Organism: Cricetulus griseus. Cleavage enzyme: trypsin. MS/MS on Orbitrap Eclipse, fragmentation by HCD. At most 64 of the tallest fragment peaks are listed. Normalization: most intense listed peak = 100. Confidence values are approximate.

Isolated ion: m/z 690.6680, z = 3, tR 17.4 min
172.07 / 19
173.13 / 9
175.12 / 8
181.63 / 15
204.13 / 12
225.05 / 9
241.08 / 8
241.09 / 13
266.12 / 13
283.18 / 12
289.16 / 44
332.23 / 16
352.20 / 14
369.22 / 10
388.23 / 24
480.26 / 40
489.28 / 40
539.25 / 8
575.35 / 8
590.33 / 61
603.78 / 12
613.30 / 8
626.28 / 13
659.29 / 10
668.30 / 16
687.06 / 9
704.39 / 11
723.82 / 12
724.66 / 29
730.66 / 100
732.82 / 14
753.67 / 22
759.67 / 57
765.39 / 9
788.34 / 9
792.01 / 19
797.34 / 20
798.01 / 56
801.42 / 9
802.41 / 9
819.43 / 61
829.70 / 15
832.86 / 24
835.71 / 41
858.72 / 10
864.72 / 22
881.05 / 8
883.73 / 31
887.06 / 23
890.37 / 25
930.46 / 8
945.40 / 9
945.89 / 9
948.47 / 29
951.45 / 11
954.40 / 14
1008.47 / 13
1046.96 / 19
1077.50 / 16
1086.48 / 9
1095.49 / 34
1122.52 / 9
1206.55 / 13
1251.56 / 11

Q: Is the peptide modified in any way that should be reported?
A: Negative.

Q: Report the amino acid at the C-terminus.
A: Arginine, written R.

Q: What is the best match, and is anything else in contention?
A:
1) ITHQPSTGEGNEQTTTVGGR (0.99)

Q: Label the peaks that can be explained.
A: {"y1": 175.12, "y3": 289.16, "b3": 352.20, "y4": 388.23, "b4": 480.26, "y5": 489.28, "y6": 590.33, "b12++": 626.28, "b7": 765.39, "y8-H2O": 801.42, "y8-NH3": 802.41, "y8": 819.43, "y9-H2O": 930.46, "y9": 948.47, "b9": 951.45, "b10": 1008.47, "b11": 1122.52, "b12": 1251.56}

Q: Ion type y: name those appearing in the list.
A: y1, y3, y4, y5, y6, y8 and y9.